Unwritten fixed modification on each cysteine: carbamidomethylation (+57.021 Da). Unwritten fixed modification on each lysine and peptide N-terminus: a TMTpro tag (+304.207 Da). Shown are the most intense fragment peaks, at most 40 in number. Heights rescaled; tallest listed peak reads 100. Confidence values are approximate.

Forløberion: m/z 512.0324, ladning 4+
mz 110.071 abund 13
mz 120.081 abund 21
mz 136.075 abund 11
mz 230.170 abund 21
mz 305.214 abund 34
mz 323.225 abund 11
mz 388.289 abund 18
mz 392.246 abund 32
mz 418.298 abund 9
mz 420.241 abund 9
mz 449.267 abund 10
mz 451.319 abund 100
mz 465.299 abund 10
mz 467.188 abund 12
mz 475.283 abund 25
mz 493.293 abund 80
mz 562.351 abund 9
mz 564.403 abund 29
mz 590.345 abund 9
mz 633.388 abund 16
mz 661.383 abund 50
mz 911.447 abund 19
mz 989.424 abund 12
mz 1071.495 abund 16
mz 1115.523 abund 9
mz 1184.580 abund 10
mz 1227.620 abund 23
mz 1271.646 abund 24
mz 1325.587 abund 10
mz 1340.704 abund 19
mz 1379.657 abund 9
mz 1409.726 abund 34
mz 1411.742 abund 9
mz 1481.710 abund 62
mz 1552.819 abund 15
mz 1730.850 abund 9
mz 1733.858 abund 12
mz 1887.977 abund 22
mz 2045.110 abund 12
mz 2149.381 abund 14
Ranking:
#1 STPAITLENPDIK plus a calcium ion in place of two protons (+37.947 Da), site not determined [highly likely, 90%]
Protein: NADH-cytochrome b5 reductase 3 (Cyb5r3, Q9DCN2); Protein positions: 30-42; Species: Mus musculus; Measured neutral mass: 2044.100 Da
Explained peaks:
mz 110.071 abund 13 ?
mz 120.081 abund 21 ?
mz 136.075 abund 11 ?
mz 230.170 abund 21 ?
mz 305.214 abund 34 intact tag
mz 323.225 abund 11 ?
mz 388.289 abund 18 ?
mz 392.246 abund 32 b1
mz 418.298 abund 9 ?
mz 420.241 abund 9 ?
mz 449.267 abund 10 ?
mz 451.319 abund 100 y1
mz 465.299 abund 10 a2
mz 467.188 abund 12 ?
mz 475.283 abund 25 b2-H2O
mz 493.293 abund 80 b2
mz 562.351 abund 9 a3
mz 564.403 abund 29 y2
mz 590.345 abund 9 b3
mz 633.388 abund 16 a4
mz 661.383 abund 50 b4
mz 911.447 abund 19 ?
mz 989.424 abund 12 ?
mz 1071.495 abund 16 ?
mz 1115.523 abund 9 ?
mz 1184.580 abund 10 ?
mz 1227.620 abund 23 ?
mz 1271.646 abund 24 y8
mz 1325.587 abund 10 ?
mz 1340.704 abund 19 ?
mz 1379.657 abund 9 ?
mz 1409.726 abund 34 ?
mz 1411.742 abund 9 ?
mz 1481.710 abund 62 b11
mz 1552.819 abund 15 y11
mz 1730.850 abund 9 ?
mz 1733.858 abund 12 ?
mz 1887.977 abund 22 ?
mz 2045.110 abund 12 precursor
mz 2149.381 abund 14 ?

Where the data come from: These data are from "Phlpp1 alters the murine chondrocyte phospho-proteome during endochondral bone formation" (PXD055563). The sample is from Mus musculus. Sample details: material: chondrocytes; extract: total protein (unenriched); fraction: 03. Enzymatic digestion was performed using trypsin. The experiment used Orbitrap Fusion Lumos as its mass spectrometer.